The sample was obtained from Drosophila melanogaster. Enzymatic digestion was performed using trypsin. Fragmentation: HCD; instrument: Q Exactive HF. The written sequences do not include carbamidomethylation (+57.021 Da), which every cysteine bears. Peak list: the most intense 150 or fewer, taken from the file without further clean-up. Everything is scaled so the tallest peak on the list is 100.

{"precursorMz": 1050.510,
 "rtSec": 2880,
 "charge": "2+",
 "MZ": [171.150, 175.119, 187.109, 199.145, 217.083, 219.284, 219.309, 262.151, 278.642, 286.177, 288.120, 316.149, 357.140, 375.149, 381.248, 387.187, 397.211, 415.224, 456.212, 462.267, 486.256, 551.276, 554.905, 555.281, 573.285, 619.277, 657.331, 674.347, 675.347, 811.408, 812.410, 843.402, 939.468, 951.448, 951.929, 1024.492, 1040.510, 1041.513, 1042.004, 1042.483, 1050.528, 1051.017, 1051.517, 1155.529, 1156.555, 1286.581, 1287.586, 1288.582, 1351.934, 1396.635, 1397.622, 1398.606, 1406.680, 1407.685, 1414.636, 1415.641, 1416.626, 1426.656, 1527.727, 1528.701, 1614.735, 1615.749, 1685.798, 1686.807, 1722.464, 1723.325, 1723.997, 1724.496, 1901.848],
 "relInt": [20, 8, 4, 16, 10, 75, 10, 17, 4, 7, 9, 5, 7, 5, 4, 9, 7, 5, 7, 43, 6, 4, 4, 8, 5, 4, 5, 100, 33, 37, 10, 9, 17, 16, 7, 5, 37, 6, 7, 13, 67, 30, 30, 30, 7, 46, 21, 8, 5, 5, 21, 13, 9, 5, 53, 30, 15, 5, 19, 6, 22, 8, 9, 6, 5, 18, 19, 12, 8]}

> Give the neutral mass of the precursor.
The m/z less the proton mass (1.00728), all multiplied by 2, is 2099.005 Da.

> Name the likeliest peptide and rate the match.
VVSEASIQMDTQHPDSISR (confidence 99%)

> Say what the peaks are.
175.119  y1
262.151  y2
462.267  y4
674.347  y6
811.408  y7
939.468  y8
1040.510  y9
1155.529  y10
1286.581  y11
1414.636  y12
1527.727  y13
1614.735  y14
1685.798  y15
843.402  y15++
1901.848  y17
951.448  y17++
199.145  b2
286.177  b3
415.224  b4
486.256  b5
573.285  b6
1426.656  b13
657.331  y6-NH3
1396.635  y12-H2O
1397.622  y12-NH3
397.211  b4-H2O
555.281  b6-H2O
1042.483  b10-H2O
171.150  a2
187.109  int. VS
217.083  int. SE
288.120  int. SEA
316.149  int. VSE
375.149  int. SEAS
387.187  int. VSEA
675.347  y6 iso1
812.410  y7 iso1
1041.513  y9 iso1
1287.586  y11 iso1
1288.582  y11 iso2
1415.641  y12 iso1
1615.749  y14 iso1
1686.807  y15 iso1

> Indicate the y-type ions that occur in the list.
y1, y2, y4, y6, y7, y8, y9, y10, y11, y12, y13, y14, y15 and y17.

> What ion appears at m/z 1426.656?
m/z 1426.656 is b13: the first 13 residues (VVSEASIQMDTQH), charge 1+.